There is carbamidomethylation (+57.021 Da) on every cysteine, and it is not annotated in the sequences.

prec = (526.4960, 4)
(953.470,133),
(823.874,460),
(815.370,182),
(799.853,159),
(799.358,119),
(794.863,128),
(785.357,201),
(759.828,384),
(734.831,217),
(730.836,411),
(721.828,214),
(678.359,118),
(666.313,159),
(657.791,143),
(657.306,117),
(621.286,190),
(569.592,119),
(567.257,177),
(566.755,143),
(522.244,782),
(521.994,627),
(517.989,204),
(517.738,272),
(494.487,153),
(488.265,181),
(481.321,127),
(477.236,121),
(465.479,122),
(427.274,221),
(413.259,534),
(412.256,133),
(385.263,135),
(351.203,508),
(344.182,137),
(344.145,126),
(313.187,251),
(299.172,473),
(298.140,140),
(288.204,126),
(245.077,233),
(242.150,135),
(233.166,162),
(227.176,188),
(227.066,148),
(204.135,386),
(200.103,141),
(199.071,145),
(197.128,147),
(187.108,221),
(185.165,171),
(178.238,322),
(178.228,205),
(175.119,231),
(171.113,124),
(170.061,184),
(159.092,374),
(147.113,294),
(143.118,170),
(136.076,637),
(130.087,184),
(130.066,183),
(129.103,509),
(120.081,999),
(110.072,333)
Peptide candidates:
1. EDVIWELLNHAQEHFGK with a calcium ion in place of two protons (+37.947 Da); the site is not settled (good, 90%)
From protein: Serotransferrin (TF, Q29443)
Residues: 283-299
Ion assignments: 147.113: y1 | 204.135: y2 | 351.203: y3 | 488.265: y4 | 953.470: y8 | 477.236: y8++ | 730.836: y12++ | 823.874: y13++ | 465.479: y15++++ | 245.077: b2 | 344.145: b3 | 129.103: y1-H2O | 130.087: y1-NH3 | 187.108: y2-NH3 | 721.828: y12-H2O++ | 227.066: b2-H2O | 734.831: b12-H2O++ | 799.853: b13-NH3++ | 521.994: parent-H2O++++ | 522.244: parent-NH3++++ | 200.103: int AQ | 227.176: int LL | 110.072: imm H | 120.081: imm F | 159.092: imm W

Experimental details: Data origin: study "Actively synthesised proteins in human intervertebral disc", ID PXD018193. This one is from Homo sapiens. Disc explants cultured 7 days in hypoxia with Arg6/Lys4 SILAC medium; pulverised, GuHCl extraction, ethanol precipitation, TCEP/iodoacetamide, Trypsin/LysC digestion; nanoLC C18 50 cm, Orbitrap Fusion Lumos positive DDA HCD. Sample details: material: nucleus pulposus; treatment: ex vivo explant culture with heavy arginine and lysine in hypoxia (1% oxygen); time: 7 days; medium: arginine- and lysine-free alpha-MEM with 10% dialysed FBS, Arg6 and Lys4. The sample was digested using trypsin. The mass spectrometer used was Orbitrap Fusion Lumos, with HCD as the fragmentation method.